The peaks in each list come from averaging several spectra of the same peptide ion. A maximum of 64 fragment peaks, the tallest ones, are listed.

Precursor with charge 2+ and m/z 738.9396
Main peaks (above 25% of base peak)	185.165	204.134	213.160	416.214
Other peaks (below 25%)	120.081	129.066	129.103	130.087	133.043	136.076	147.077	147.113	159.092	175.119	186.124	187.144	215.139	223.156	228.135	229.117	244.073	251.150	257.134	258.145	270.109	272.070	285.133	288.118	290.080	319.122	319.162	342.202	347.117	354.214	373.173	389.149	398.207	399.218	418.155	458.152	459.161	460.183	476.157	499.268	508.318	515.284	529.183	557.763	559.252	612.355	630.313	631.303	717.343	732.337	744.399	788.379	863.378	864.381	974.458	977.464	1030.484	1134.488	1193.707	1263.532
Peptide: VALRPEVIAIMHK
Estimated confidence: toss-up, 60%
Identified fragments:
129.103	y1-H2O
130.087	y1-NH3
147.113	y1
1193.707	b11

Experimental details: Sample organism: Escherichia coli. For these spectra the fragmentation method was HCD.